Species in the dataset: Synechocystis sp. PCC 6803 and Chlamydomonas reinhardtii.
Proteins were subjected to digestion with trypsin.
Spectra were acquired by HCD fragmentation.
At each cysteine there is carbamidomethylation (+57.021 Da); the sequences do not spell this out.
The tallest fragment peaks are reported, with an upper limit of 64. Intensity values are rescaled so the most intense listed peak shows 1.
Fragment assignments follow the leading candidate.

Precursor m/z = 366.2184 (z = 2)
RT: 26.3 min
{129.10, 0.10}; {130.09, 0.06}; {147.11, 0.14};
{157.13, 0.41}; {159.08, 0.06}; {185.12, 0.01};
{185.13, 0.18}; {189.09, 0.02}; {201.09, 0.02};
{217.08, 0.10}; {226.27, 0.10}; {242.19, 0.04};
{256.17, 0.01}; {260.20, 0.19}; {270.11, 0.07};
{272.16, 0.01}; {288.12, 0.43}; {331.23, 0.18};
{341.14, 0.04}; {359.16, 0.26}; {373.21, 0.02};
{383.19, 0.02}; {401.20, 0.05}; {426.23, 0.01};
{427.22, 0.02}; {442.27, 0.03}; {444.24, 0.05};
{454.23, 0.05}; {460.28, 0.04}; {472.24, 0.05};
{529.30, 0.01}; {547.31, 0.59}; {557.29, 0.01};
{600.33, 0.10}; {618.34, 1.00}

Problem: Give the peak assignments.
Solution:
y1 +K: 147.11
y2 +L: 260.20
y3 +A: 331.23
y4 +E: 460.28
y5 +S: 547.31
y6 +A: 618.34
b2 +IA: 185.13
b3 +S: 272.16
b4 +E: 401.20
b5 +A: 472.24
y1-H2O: 129.10
y1-NH3: 130.09
y2-H2O: 242.19
y4-H2O: 442.27
y5-H2O: 529.30
y6-H2O: 600.33
b4-H2O: 383.19
b5-H2O: 454.23
a2: 157.13
a4: 373.21
a5: 444.24
int. AS: 159.08
int. SE-CO: 189.09
int. EA: 201.09
int. SE: 217.08
int. ASE-H2O: 270.11
int. ASE: 288.12
int. ASEA: 359.16

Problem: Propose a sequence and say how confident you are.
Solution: IASEALK [0.99]

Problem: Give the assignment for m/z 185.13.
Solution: Peak at m/z 185.13, assigned b2: the first 2 residues (IA), charge 1+.